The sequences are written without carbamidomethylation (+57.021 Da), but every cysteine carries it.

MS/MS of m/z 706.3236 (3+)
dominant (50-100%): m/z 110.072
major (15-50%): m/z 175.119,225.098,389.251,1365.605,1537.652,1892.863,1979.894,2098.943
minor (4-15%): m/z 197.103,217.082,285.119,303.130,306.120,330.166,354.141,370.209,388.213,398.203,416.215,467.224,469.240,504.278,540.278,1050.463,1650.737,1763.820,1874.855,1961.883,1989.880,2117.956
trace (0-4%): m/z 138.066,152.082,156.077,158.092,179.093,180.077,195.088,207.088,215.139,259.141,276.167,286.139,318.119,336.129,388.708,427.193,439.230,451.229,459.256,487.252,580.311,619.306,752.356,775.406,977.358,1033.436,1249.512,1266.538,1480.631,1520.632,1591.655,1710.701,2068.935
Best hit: HSELLGDVSECDRDDITR
Posterior probability: 99%
Alternatives: none in contention
Modifications: only the fixed ones
Precursor error: -0.1 ppm
Explained intensity: 76%
Cleavages seen: 15 of 17
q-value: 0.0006
Protein: BAG family molecular chaperone regulator 2 (LOC118265917, A0A2H1VHS7)
Residues: 73-90
Observed mass: 2115.949 Da
Stretches of unproven order: S9-E10, C11-D12
Marked peaks:
175.119,y1 +R
276.167,y2 +T
389.251,y3 +I
504.278,y4 +D
619.306,y5 +D
775.406,y6 +R
1050.463,y8 +CD
1266.538,y10 +SE
1365.605,y11 +V
1480.631,y12 +D
1537.652,y13 +G
1650.737,y14 +L
1763.820,y15 +L
1892.863,y16 +E
1979.894,y17 +S
225.098,b2 +HS
354.141,b3 +E
467.224,b4 +L
580.311,b5 +L
752.356,b7 +GD
158.092,y1-NH3
259.141,y2-NH3
487.252,y4-NH3
1033.436,y8-NH3
1249.512,y10-NH3
1520.632,y13-NH3
1874.855,y16-H2O
1961.883,y17-H2O
207.088,b2-H2O
336.129,b3-H2O
1710.701,b15-H2O
197.103,a2
439.230,a4
215.139,int(IT)
217.082,int(SE)
286.139,int(LGD)
330.166,int(SEL)
110.072,imm H

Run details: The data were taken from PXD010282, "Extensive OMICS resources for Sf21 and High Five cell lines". The study's record names Spodoptera frugiperda and Trichoplusia ni. Recorded for this sample: strain: Sf21; material: cells; extract: tryptic peptides, high pH reversed-phase prefractionated; method: MaxQuant Andromeda peak list, HCD FTMS. The protein sample was treated with trypsin for digestion. Processing: isotope clusters collapsed and converted to charge 1; other peaks left as measured.